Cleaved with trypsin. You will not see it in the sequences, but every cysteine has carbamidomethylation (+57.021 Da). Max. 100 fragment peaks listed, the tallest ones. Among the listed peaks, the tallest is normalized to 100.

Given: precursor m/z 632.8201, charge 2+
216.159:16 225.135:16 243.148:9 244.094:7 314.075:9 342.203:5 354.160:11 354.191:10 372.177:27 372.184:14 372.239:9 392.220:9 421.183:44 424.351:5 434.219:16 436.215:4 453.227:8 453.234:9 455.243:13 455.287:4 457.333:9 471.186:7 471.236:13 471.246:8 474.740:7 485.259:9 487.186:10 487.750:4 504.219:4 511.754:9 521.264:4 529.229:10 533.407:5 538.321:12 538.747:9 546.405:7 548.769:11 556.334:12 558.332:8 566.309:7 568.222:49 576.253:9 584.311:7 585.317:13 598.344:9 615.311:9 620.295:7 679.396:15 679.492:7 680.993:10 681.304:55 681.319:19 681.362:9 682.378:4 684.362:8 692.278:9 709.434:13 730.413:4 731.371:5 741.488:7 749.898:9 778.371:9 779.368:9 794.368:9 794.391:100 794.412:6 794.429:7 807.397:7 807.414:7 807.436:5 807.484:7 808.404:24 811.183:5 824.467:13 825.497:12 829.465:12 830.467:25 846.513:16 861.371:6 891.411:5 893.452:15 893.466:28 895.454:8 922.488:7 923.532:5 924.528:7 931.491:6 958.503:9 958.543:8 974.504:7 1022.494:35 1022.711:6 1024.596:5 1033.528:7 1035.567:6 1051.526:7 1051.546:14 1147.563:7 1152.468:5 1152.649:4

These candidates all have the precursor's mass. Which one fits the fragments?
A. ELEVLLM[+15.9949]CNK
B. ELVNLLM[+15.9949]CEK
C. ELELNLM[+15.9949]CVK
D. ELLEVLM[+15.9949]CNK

A, namely ELEVLLM[+15.9949]CNK. b and y ions matched in the spectrum: 9 for A, 3 for B, 5 for C and 6 for D.

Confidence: secure, 99%
Annotated peaks:
421.183 y3
568.222 y4
681.304 y5
794.391 y6
893.452 y7
1022.494 y8
511.754 y8^2
372.177 b3
471.246 b4
829.465 y7-CH4SO
958.503 y8-CH4SO
453.234 b4-H2O
679.396 b6-H2O
342.203 int(LEV)
455.287 int(LEVL)